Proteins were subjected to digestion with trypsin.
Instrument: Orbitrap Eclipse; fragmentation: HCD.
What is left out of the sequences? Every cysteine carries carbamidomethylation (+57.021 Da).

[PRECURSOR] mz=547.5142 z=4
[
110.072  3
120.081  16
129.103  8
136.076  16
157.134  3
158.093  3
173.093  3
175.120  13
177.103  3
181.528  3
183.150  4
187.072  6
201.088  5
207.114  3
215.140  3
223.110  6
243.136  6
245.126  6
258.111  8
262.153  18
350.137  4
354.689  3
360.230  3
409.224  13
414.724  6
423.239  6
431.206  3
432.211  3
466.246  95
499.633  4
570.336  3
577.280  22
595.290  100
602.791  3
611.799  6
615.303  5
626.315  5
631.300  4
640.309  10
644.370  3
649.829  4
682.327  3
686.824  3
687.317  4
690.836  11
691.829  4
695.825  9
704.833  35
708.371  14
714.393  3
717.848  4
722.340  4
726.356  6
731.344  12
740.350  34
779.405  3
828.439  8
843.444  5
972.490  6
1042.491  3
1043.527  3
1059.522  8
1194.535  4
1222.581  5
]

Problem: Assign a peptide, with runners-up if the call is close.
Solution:
  ATLHKYEESYGEALEGFSR (0.99)

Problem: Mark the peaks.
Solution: 175.12 is y1 | 262.15 is y2 | 409.22 is y3 | 466.25 is y4 | 595.29 is y5 | 708.37 is y6 | 354.69 is y6(2+) | 779.41 is y7 | 173.09 is b2 | 423.24 is b4 | 714.39 is b6 | 843.44 is b7 | 972.49 is b8 | 1059.52 is b9 | 1222.58 is b10 | 611.80 is b10(2+) | 640.31 is b11(2+) | 704.83 is b12(2+) | 740.35 is b13(2+) | 158.09 is y1-NH3 | 245.13 is y2-NH3 | 577.28 is y5-H2O | 1042.49 is b9-NH3 | 602.79 is b10-H2O(2+) | 631.30 is b11-H2O(2+) | 695.83 is b12-H2O(2+) | 731.34 is b13-H2O(2+) | 187.07 is GE internal | 201.09 is EA internal | 215.14 is TL internal | 243.14 is LE internal | 258.11 is GEA internal | 350.14 is YGE internal | 110.07 is H immonium | 120.08 is F immonium | 136.08 is Y immonium

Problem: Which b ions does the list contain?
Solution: b2, b4, b6, b7, b8, b9, b10, b11, b12 and b13.

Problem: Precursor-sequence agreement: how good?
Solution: Calculated m/z: 547.5143; error: -0.1 ppm.

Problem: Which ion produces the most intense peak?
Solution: Assignment for m/z 595.290: y5, i.e. the last 5 residues (EGFSR), charge 1+.

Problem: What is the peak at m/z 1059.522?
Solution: m/z 1059.522 is labelled b9, which refers to the first 9 residues (ATLHKYEES), charge 1+.